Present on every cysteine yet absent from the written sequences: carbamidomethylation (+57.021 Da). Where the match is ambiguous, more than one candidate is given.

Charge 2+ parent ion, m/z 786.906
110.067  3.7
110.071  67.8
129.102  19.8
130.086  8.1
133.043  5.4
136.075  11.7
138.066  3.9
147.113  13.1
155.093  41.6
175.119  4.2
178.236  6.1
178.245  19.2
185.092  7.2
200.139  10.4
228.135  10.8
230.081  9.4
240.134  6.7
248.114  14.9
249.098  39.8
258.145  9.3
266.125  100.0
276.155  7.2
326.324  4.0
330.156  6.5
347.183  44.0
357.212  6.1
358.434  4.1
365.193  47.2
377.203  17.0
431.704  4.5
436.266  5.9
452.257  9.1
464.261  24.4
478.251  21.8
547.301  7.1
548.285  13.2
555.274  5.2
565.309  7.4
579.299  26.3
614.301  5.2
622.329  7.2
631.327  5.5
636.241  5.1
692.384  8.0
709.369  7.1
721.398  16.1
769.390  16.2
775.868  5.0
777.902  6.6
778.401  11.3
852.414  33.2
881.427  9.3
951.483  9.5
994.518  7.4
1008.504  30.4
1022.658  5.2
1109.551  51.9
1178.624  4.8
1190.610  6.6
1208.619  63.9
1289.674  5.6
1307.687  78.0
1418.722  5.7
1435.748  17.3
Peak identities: [(147.113, "y1+"), (276.155, "y2+"), (377.203, "y3+"), (478.251, "y4+"), (579.299, "y5+"), (692.384, "y6+"), (852.414, "y7+"), (951.483, "y8+"), (1008.504, "y9+"), (1109.551, "y10+"), (555.274, "y10++"), (1208.619, "y11+"), (1307.687, "y12+"), (1435.748, "y13+"), (266.125, "b2+"), (365.193, "b3+"), (464.261, "b4+"), (565.309, "b5+"), (622.329, "b6+"), (721.398, "b7+"), (881.427, "b8+"), (994.518, "b9+"), (548.285, "b10++"), (129.102, "y1-H2O+"), (130.086, "y1-NH3+"), (258.145, "y2-H2O+"), (1190.610, "y11-H2O+"), (1289.674, "y12-H2O+"), (1418.722, "y13-NH3+"), (709.369, "y13-H2O++"), (248.114, "b2-H2O+"), (249.098, "b2-NH3+"), (347.183, "b3-H2O+"), (547.301, "b5-H2O+"), (436.266, "a4+"), (777.902, "precursor-H2O++"), (200.139, "internal QV-CO"), (228.135, "internal QV"), (357.212, "internal VVTG"), (110.071, "imm(H)"), (133.043, "imm(C(cam))"), (778.401, "precursor-H2O++ isotope")]
Proposed peptide: HQVVTGVCLTTTEK
Certainty: 0.99
Modifications: only the fixed ones | Chemical formula: C66H113N19O23S | Share of listed intensity explained: 83% | Backbone bonds with an ion: 13 of 13 | From protein: dTTP/UTP pyrophosphatase (maf, A0A2M8TJF2) | Protein's organism: Prevotella intermedia | Residues the ladder does not order: none

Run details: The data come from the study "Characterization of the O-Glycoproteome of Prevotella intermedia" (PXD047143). The sample derives from Prevotella intermedia ATCC 25611 = DSM 20706. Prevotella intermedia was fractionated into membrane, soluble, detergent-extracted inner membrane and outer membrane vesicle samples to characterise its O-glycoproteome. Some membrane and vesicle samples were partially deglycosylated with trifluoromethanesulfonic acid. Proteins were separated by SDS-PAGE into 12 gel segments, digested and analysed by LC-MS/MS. Conditions of this sample: strain: ATCC 25611. The protease here was trypsin. Fragmentation was carried out by HCD, with Orbitrap Fusion Lumos as the instrument.